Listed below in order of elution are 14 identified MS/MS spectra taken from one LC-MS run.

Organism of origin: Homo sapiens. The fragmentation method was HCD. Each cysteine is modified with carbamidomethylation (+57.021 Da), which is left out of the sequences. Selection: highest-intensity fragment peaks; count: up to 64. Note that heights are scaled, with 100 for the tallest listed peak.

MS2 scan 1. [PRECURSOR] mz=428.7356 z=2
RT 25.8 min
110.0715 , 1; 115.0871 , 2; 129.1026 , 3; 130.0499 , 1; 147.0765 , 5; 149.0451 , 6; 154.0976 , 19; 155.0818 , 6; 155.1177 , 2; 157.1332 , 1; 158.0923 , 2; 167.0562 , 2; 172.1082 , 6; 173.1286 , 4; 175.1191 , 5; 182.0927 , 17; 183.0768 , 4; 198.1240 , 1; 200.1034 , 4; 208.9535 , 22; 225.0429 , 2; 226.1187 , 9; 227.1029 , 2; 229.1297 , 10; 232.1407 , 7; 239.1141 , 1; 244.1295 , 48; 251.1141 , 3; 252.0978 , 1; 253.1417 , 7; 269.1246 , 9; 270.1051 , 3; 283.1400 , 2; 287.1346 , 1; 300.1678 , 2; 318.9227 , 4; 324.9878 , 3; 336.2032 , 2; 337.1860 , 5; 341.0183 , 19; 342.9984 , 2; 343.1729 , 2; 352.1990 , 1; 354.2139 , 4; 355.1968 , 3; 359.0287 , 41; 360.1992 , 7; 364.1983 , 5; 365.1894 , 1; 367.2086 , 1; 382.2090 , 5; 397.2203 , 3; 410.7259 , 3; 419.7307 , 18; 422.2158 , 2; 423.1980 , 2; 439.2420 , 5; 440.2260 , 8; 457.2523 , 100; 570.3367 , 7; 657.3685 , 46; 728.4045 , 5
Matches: {"QASLPQGR": "99%"}
Peak identities:
ion	m/z
y1	175.1191
y2	232.1407
y3	360.1992
y4	457.2523
y4 2+	229.1297
y5	570.3367
y6	657.3685
y7	728.4045
b2	200.1034
b3	287.1346
y1-NH3	158.0923
y3-NH3	343.1729
y4-H2O	439.2420
y4-NH3	440.2260
b2-H2O	182.0927
b2-NH3	183.0768
b3-H2O	269.1246
b3-NH3	270.1051
b4-H2O	382.2090
a2	172.1082
p-H2O 2+	419.7307
internal PQ-CO	198.1240
internal PQ	226.1187
internal PQG	283.1400

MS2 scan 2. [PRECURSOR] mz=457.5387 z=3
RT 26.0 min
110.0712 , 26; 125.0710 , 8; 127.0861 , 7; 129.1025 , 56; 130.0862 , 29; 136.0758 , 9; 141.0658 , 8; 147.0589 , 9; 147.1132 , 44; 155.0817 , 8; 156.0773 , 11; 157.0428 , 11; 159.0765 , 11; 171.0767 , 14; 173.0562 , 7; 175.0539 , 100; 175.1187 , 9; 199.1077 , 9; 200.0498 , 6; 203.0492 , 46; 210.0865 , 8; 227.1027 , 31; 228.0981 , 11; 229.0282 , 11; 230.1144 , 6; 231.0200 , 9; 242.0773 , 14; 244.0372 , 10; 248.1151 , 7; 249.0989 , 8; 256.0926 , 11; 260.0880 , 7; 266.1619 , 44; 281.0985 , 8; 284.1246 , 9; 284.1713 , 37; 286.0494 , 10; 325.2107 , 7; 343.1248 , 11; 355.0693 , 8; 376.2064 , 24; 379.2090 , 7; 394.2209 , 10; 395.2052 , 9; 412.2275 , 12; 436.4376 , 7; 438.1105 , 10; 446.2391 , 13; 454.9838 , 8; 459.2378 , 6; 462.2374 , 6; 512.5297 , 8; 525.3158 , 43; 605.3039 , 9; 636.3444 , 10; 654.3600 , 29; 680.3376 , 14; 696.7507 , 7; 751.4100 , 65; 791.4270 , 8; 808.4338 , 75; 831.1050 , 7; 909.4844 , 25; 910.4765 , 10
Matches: {"(+42.01)-CDGSTGPELQHK": "99%"}
Peak identities:
ion	m/z
y1	147.1132
y2	284.1713
y3	412.2275
y4	525.3158
y5	654.3600
y6	751.4100
y6 2+	376.2064
y7	808.4338
y8	909.4844
b1	203.0492
y1-H2O	129.1025
y1-NH3	130.0862
y2-H2O	266.1619
y3-H2O	394.2209
y3-NH3	395.2052
y5-H2O	636.3444
y8-H2O 2+	446.2391
a1	175.0539
internal GP-CO	127.0861
internal TG-H2O	141.0658
internal GP	155.0817
internal TG	159.0765
internal DG	173.0562
internal PE-CO	199.1077
internal PE	227.1027
internal DGS-H2O	242.0773
internal DGS	260.0880
internal GPE	284.1246
internal LQH	379.2090
internal PELQH	605.3039
Imm-H	110.0712

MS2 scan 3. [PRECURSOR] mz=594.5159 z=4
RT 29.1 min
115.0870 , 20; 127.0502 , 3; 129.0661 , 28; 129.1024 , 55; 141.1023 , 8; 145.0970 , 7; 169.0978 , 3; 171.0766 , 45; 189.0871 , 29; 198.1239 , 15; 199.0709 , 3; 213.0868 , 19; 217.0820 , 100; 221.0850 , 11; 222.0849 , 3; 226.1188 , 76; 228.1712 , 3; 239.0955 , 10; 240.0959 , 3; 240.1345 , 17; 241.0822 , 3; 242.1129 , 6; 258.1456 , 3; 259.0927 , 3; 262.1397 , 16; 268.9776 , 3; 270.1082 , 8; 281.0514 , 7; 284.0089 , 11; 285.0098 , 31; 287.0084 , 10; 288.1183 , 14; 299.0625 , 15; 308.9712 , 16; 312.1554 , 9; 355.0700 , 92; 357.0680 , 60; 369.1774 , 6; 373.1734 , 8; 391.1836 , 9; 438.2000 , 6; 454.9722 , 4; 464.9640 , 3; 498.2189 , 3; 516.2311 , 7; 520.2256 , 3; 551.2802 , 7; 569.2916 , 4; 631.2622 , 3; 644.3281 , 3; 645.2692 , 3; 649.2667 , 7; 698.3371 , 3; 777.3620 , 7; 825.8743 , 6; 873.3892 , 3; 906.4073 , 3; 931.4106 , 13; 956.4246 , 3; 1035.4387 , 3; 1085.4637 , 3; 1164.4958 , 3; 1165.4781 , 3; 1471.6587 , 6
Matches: {"TDAPQPDVKEEEEEKEEEKD picked at isotope +1": "90%"}
Peak identities:
ion	m/z
y2	262.1397
y3	391.1836
y4	520.2256
y5	649.2667
y6	777.3620
y7	906.4073
y8	1035.4387
y9	1164.4958
y15 2+	931.4106
b2	217.0820
b3	288.1183
y3-H2O	373.1734
y5-H2O	631.2622
b2-H2O	199.0709
b3-H2O	270.1082
a2	189.0871
internal PDV	312.1554
internal PQPD	438.2000
internal KEEE	516.2311
internal PDVKE	569.2916
internal PDVKEE	698.3371

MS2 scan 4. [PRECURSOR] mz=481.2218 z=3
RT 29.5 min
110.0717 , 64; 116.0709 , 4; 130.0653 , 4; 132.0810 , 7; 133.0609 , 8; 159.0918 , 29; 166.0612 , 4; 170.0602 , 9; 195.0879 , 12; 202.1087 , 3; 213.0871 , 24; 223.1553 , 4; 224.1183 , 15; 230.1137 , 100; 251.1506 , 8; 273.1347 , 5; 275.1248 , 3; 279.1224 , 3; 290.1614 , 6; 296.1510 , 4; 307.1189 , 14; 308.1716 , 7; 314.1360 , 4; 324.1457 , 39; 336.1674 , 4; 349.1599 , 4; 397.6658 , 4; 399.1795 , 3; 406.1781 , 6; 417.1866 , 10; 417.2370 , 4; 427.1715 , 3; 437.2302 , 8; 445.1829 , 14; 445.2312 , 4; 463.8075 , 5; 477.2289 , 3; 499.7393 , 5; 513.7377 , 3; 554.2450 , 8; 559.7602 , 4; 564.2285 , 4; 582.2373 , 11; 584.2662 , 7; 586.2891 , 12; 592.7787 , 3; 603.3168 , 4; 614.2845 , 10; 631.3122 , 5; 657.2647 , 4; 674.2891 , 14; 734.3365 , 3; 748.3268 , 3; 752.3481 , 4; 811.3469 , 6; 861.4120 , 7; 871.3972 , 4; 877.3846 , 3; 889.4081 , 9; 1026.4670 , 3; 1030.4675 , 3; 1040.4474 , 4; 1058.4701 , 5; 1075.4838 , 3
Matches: {"WHLGHHGSYHPN": "99%"}
Peak identities:
ion	m/z
y1	133.0609
y2	230.1137
y6	674.2891
y7	811.3469
y7 2+	406.1781
y10 2+	559.7602
b2	324.1457
b3	437.2302
b5	631.3122
b9	1075.4838
y2-NH3	213.0871
y3-H2O	349.1599
y6-NH3	657.2647
y7-NH3 2+	397.6658
a2	296.1510
a5	603.3168
internal GH	195.0879
internal HL-CO	223.1553
internal HL	251.1506
internal HH	275.1248
internal HLG	308.1716
internal HGSY	445.1829
internal HLGH	445.2312
Imm-H	110.0717
Imm-W	159.0918

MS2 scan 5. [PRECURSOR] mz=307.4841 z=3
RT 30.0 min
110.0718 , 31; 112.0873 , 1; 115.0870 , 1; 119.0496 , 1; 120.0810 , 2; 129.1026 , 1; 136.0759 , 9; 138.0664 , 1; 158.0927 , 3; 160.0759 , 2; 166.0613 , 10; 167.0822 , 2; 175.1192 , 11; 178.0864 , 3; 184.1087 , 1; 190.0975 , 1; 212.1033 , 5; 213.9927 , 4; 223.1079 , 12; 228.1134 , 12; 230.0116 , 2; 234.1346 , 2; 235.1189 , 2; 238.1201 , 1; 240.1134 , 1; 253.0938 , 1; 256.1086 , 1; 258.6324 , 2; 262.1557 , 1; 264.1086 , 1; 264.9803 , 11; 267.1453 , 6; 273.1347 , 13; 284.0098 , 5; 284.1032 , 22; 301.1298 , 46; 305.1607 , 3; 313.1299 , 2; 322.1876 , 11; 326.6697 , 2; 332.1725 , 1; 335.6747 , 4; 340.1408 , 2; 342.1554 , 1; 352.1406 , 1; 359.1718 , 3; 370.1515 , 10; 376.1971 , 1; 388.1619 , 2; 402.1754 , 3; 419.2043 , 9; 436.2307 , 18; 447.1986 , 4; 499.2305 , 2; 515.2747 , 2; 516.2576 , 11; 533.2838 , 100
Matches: {"SYHPNFR": "99%"}
Peak identities:
ion	m/z
y1	175.1192
y2	322.1876
y3	436.2307
y4	533.2838
y4 2+	267.1453
y5 2+	335.6747
b3	388.1619
y1-NH3	158.0927
y2-NH3	305.1607
y3-NH3	419.2043
y4-H2O	515.2747
y4-NH3	516.2576
y4-NH3 2+	258.6324
b3-H2O	370.1515
a2	223.1079
internal PN-CO	184.1087
internal PN	212.1033
internal HP	235.1189
internal YH-CO	273.1347
internal YH	301.1298
internal PNF	359.1718
Imm-H	110.0718
Imm-R-NH3	112.0873
Imm-F	120.0810
Imm-Y	136.0759

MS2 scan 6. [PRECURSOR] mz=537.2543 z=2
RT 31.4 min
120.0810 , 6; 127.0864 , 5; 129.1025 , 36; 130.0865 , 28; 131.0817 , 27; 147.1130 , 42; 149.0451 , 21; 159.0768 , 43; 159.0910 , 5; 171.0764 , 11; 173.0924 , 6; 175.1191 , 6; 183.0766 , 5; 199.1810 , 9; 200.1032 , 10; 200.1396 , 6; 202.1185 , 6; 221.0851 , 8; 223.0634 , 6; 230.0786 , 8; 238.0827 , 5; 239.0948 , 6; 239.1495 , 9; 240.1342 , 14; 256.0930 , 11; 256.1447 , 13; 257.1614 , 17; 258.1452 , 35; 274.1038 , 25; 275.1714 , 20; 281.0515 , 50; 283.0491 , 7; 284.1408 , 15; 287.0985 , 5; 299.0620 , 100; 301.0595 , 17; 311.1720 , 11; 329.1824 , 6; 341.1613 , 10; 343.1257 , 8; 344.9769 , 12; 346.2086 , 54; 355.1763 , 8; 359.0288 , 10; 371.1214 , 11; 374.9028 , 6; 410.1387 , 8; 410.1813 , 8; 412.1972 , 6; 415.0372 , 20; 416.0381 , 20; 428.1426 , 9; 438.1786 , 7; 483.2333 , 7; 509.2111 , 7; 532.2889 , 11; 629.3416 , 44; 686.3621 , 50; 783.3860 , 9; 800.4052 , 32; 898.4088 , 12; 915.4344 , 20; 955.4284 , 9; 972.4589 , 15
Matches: {"TGDNGPWAQK": "99%"}
Peak identities:
ion	m/z
y1	147.1130
y2	275.1714
y3	346.2086
y4	532.2889
y5	629.3416
y6	686.3621
y7	800.4052
y8	915.4344
y9	972.4589
b2	159.0768
b3	274.1038
y1-H2O	129.1025
y1-NH3	130.0865
y2-H2O	257.1614
y2-NH3	258.1452
y3-NH3	329.1824
y7-NH3	783.3860
y8-NH3	898.4088
y9-NH3	955.4284
b3-H2O	256.0930
b4-NH3	371.1214
b5-NH3	428.1426
a2	131.0817
internal AQ	200.1032
internal DN	230.0786
internal PW-CO	256.1447
internal PW	284.1408
internal GDN	287.0985
internal GPW	341.1613
internal PWA	355.1763
internal GPWA	412.1972
internal PWAQ	483.2333
Imm-W	159.0910

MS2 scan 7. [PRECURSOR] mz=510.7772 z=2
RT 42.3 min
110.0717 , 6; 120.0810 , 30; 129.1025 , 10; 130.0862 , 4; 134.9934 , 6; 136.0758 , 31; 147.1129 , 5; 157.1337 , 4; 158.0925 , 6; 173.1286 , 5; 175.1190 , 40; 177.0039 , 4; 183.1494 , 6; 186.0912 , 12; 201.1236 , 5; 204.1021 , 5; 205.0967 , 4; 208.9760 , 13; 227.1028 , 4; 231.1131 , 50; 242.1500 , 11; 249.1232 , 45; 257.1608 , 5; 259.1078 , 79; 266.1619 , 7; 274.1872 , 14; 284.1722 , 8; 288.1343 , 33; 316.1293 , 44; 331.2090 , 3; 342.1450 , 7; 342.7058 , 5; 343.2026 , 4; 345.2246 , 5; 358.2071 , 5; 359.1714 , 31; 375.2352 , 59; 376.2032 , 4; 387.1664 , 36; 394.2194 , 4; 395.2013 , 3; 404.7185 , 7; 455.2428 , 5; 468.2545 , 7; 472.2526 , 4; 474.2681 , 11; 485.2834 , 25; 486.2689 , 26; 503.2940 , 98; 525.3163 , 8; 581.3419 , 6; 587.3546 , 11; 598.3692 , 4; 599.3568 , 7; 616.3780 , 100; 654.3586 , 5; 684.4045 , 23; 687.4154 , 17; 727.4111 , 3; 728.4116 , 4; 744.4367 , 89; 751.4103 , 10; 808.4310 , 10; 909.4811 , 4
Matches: {"EFGALQTVR": "99%"}
Peak identities:
ion	m/z
y1	175.1190
y2	274.1872
y3	375.2352
y4	503.2940
y5	616.3780
y6	687.4154
y7	744.4367
y1-NH3	158.0925
y2-NH3	257.1608
y3-NH3	358.2071
y4-H2O	485.2834
y4-NH3	486.2689
y5-H2O	598.3692
y5-NH3	599.3568
y7-NH3	727.4111
b2-H2O	259.1078
b3-H2O	316.1293
b4-H2O	387.1664
a2	249.1232
internal TV-CO	173.1286
internal TV	201.1236
internal FG	205.0967
internal LQ	242.1500
Imm-F	120.0810

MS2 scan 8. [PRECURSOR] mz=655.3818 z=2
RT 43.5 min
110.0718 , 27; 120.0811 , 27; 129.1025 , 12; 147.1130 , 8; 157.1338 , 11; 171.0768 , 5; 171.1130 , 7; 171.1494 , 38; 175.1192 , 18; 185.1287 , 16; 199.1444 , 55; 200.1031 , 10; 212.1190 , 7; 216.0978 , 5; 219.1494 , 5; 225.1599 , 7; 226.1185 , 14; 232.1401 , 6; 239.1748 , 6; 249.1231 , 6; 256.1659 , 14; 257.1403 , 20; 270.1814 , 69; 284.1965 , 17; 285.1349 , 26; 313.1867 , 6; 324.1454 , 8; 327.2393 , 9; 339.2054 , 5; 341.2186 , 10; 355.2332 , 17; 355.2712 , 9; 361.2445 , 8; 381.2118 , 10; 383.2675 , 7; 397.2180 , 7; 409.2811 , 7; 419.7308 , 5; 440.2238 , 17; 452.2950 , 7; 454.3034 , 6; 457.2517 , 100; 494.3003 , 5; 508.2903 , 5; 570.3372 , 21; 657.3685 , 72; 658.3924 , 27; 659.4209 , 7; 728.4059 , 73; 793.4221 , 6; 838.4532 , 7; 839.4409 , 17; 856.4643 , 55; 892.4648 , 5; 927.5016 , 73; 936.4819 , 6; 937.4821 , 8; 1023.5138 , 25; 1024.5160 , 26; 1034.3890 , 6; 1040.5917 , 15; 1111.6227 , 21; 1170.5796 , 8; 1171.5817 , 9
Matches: {"VVALAQASLPQGR": "99%"}
Peak identities:
ion	m/z
y1	175.1192
y2	232.1401
y4	457.2517
y5	570.3372
y6	657.3685
y7	728.4059
y8	856.4643
y9	927.5016
y10	1040.5917
y11	1111.6227
b2	199.1444
b3	270.1814
b4	383.2675
b5	454.3034
y4-NH3	440.2238
y8-H2O	838.4532
y8-NH3	839.4409
y8-H2O 2+	419.7308
a2	171.1494
a4	355.2712
internal AL-CO	157.1338
internal VA	171.1130
internal AL	185.1287
internal AQ	200.1031
internal PQ	226.1185
internal ALA	256.1659
internal VAL	284.1965
internal LAQ	313.1867
internal LPQ	339.2054
internal VALA	355.2332

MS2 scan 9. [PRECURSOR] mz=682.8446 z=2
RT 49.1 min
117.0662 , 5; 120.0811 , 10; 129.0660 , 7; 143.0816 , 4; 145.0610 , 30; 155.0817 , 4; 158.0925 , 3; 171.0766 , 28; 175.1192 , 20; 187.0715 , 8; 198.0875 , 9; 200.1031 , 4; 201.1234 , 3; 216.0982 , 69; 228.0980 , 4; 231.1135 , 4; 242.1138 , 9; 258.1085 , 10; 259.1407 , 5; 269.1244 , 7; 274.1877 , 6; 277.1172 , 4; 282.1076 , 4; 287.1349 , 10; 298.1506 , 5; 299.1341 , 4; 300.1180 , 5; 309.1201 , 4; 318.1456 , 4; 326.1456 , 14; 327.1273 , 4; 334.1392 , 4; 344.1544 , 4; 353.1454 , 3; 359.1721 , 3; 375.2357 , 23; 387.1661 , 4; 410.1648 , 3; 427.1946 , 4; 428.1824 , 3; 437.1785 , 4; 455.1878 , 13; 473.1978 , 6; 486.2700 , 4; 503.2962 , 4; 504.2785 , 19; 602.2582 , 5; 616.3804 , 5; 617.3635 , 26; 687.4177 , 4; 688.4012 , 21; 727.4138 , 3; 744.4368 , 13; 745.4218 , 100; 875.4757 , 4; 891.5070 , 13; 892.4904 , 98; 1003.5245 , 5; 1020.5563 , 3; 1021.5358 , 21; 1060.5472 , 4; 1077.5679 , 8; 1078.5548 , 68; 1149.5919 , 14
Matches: {"SGAAGEFGALQ(+0.98)TVR": "99%"}
Peak identities:
ion	m/z
y1	175.1192
y2	274.1877
y3	375.2357
y4	504.2785
y5	617.3635
y6	688.4012
y7	745.4218
y8	892.4904
y9	1021.5358
y10	1078.5548
y11	1149.5919
b2	145.0610
b3	216.0982
b4	287.1349
b5	344.1544
b6	473.1978
y1-NH3	158.0925
y4-H2O	486.2700
y7-H2O	727.4138
y9-H2O	1003.5245
y10-H2O	1060.5472
b3-H2O	198.0875
b4-H2O	269.1244
b5-H2O	326.1456
b6-H2O	455.1878
b7-H2O	602.2582
a2	117.0662
a4	259.1407
internal GA	129.0660
internal AA	143.0816
internal GE	187.0715
internal GAA	200.1031
internal TV	201.1234
internal AGE	258.1085
internal EF	277.1172
internal GEF	334.1392
Imm-F	120.0811

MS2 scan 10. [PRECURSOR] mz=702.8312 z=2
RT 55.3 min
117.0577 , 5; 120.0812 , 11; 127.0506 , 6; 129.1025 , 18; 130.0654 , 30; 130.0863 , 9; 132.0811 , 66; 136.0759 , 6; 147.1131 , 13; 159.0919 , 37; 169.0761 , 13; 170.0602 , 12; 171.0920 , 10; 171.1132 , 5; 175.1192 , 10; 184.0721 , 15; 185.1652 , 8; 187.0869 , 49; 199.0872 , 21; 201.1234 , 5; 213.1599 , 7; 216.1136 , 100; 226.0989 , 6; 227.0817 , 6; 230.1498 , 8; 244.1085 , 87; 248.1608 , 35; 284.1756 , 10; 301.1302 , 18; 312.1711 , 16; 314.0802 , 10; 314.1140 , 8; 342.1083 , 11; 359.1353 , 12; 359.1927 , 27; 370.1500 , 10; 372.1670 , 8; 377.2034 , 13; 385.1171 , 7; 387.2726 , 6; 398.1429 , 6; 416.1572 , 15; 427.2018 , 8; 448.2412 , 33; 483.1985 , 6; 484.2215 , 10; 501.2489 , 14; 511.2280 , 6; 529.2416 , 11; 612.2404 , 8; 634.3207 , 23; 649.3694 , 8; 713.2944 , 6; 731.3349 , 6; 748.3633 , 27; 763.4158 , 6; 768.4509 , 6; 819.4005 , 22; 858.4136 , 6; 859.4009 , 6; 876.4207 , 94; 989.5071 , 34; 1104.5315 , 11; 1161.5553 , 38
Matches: {"GWGDLGANWAETK": "99%"}
Peak identities:
ion	m/z
y1	147.1131
y2	248.1608
y3	377.2034
y4	448.2412
y5	634.3207
y6	748.3633
y7	819.4005
y8	876.4207
y9	989.5071
y10	1104.5315
y11	1161.5553
b2	244.1085
b3	301.1302
b4	416.1572
b5	529.2416
y1-H2O	129.1025
y1-NH3	130.0863
y2-H2O	230.1498
y3-H2O	359.1927
y6-NH3	731.3349
y8-H2O	858.4136
y8-NH3	859.4009
b2-H2O	226.0989
b4-H2O	398.1429
b5-H2O	511.2280
a2	216.1136
a5	501.2489
internal LG	171.1132
internal WGD	359.1353
internal ANW	372.1670
Imm-W	159.0919

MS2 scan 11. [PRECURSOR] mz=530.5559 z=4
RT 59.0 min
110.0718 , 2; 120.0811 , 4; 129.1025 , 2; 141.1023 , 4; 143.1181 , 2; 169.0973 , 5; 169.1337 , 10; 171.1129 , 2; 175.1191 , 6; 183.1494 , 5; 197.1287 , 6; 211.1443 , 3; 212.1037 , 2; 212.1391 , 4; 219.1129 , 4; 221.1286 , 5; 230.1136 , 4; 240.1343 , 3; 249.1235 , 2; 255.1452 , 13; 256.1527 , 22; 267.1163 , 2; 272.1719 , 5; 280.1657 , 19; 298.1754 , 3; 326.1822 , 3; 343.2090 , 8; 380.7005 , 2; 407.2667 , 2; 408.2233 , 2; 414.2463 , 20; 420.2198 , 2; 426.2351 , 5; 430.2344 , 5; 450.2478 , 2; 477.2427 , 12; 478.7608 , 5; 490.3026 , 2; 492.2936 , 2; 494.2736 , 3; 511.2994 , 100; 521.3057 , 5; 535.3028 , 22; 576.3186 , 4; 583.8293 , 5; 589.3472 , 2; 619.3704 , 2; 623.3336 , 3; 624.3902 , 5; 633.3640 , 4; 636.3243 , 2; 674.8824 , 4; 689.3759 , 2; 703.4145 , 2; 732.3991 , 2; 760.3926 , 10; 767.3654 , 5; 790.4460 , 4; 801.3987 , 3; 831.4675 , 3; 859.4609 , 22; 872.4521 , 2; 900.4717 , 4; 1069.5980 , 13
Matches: {"VALAHMHVPLPVTQLPAAPR picked at isotope +1": "90%"}
Peak identities:
ion	m/z
y1	175.1191
y2	272.1719
y3	343.2090
y4	414.2463
y5	511.2994
y5 2+	256.1527
b2	171.1129
b5	492.2936
b6	623.3336
b7	760.3926
b7 2+	380.7005
b8	859.4609
b8 2+	430.2344
b9 2+	478.7608
b10	1069.5980
b10 2+	535.3028
b11 2+	583.8293
b12 2+	633.3640
y2-NH3	255.1452
y3-NH3	326.1822
y5-NH3	494.2736
b13-H2O 2+	674.8824
a2	143.1181
a7	732.3991
a8	831.4675
internal PA-CO	141.1023
internal PA	169.0973
internal VP-CO	169.1337
internal PL-CO	183.1494
internal VP	197.1287
internal PL	211.1443
internal TQ-H2O	212.1037
internal TQ	230.1136
internal PAA	240.1343
internal PVT-H2O	280.1657
internal PVT	298.1754
internal VPLP	407.2667
internal PVTQ	426.2351
Imm-H	110.0718

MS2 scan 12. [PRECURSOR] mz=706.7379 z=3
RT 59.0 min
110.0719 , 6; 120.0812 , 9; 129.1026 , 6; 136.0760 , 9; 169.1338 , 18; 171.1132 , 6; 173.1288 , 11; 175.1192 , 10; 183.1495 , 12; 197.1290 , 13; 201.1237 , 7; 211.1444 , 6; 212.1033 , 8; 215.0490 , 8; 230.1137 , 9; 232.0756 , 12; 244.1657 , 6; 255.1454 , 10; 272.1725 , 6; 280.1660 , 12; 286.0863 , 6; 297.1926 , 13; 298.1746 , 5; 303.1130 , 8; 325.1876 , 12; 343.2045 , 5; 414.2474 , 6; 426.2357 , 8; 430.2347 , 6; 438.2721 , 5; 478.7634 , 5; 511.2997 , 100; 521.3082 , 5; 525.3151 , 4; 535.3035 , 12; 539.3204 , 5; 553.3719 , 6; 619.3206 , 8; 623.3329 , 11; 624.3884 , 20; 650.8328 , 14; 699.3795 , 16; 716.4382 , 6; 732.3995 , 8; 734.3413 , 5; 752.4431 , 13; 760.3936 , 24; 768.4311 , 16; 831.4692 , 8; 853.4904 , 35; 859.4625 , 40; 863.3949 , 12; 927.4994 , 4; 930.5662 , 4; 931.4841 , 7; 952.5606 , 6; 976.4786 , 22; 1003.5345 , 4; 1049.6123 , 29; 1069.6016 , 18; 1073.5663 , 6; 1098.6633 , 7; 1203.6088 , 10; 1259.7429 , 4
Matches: {"VALAHMHVPLPVTQLPAAPR": "99%"}
Peak identities:
ion	m/z
y1	175.1192
y2	272.1725
y4	414.2474
y5	511.2997
y6	624.3884
y7	752.4431
y8	853.4904
y9	952.5606
y10	1049.6123
y10 2+	525.3151
y12	1259.7429
b2	171.1132
b6	623.3329
b7	760.3936
b8	859.4625
b8 2+	430.2347
b9 2+	478.7634
b10	1069.6016
b10 2+	535.3035
y2-NH3	255.1454
a7	732.3995
a8	831.4692
internal VP-CO	169.1338
internal VT-CO	173.1288
internal PL-CO	183.1495
internal VP	197.1290
internal VT	201.1237
internal PL	211.1444
internal TQ-H2O	212.1033
internal TQ	230.1137
internal PVT-H2O	280.1660
internal PVT	298.1746
internal PVTQ	426.2357
internal PVTQL	539.3204
Imm-H	110.0719

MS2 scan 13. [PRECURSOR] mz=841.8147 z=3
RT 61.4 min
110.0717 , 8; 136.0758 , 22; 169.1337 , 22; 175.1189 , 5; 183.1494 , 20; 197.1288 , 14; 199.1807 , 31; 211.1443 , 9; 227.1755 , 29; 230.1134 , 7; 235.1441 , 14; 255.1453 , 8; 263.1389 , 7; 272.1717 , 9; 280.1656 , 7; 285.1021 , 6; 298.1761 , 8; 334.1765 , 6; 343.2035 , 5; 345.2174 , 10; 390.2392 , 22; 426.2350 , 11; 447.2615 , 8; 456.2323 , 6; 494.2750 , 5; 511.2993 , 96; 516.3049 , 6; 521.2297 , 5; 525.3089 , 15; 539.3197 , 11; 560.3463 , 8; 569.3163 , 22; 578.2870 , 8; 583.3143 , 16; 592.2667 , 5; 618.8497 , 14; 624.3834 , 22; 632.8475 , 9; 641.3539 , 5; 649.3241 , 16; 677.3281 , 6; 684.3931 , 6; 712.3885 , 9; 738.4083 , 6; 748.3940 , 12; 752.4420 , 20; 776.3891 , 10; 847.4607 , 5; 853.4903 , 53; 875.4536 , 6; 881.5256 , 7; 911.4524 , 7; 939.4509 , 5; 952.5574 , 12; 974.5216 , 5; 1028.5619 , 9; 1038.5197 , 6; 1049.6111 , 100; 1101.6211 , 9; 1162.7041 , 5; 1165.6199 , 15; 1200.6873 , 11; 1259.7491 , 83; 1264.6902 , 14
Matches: {"LLYVALAHM(+15.99)HVPLPVTQLPAAPR": "99%"}
Peak identities:
ion	m/z
y1	175.1189
y2	272.1717
y5	511.2993
y6	624.3834
y7	752.4420
y8	853.4903
y9	952.5574
y10	1049.6111
y10 2+	525.3089
y11	1162.7041
y12	1259.7491
b2	227.1755
b3	390.2392
b5	560.3463
b8	881.5256
b9	1028.5619
b10	1165.6199
b10 2+	583.3143
b11	1264.6902
b11 2+	632.8475
y2-NH3	255.1453
y5-NH3	494.2750
y10-H2O 2+	516.3049
b10-CH4SO	1101.6211
b11-CH4SO	1200.6873
a2	199.1807
internal VP-CO	169.1337
internal PL-CO	183.1494
internal VP	197.1288
internal PL	211.1443
internal TQ	230.1134
internal YV-CO	235.1441
internal YV	263.1389
internal PVT-H2O	280.1656
internal HM(+15.99)	285.1021
internal PVT	298.1761
internal YVA	334.1765
internal PVTQ	426.2350
internal LYVA	447.2615
internal HM(+15.99)HV	521.2297
internal PVTQL	539.3197
Imm-H	110.0717
Imm-Y	136.0758

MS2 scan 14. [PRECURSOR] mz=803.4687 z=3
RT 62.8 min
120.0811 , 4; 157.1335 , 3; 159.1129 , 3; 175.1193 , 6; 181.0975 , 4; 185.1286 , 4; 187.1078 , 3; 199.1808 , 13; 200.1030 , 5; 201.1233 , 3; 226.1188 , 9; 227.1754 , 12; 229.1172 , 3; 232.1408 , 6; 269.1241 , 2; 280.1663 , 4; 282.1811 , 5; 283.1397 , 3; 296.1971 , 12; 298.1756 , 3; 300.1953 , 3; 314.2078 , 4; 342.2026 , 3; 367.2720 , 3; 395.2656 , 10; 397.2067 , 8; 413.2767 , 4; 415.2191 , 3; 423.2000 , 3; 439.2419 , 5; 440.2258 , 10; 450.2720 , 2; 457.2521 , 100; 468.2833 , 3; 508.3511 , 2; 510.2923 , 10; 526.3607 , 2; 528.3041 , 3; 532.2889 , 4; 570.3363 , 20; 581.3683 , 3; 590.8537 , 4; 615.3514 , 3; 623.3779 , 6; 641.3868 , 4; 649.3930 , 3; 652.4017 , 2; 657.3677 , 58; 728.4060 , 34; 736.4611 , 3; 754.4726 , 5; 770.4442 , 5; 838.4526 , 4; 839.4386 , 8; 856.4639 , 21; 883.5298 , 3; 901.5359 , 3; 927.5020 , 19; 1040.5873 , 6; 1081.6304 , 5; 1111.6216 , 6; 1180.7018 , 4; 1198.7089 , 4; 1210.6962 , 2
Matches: {"LLSVLDIFPTVVALAQASLPQGR": "99%"}
Peak identities:
ion	m/z
y1	175.1193
y2	232.1408
y4	457.2521
y5	570.3363
y6	657.3677
y7	728.4060
y8	856.4639
y9	927.5020
y10	1040.5873
y11	1111.6216
y12	1210.6962
b2	227.1754
b3	314.2078
b4	413.2767
b5	526.3607
b6	641.3868
b7	754.4726
b8	901.5359
b11	1198.7089
y4-H2O	439.2419
y4-NH3	440.2258
y8-H2O	838.4526
y8-NH3	839.4386
b3-H2O	296.1971
b4-H2O	395.2656
b5-H2O	508.3511
b6-H2O	623.3779
b7-H2O	736.4611
b8-H2O	883.5298
b10-H2O	1081.6304
b11-H2O	1180.7018
a2	199.1808
internal AL-CO	157.1335
internal SV-CO	159.1129
internal AL	185.1286
internal SV	187.1078
internal AQ	200.1030
internal LS	201.1233
internal PQ	226.1188
internal LD	229.1172
internal PTV-H2O	280.1663
internal PQG	283.1397
internal PTV	298.1756
internal LDI	342.2026
internal SVLD	415.2191
internal PTVVA	468.2833
internal PTVVAL	581.3683
Imm-F	120.0811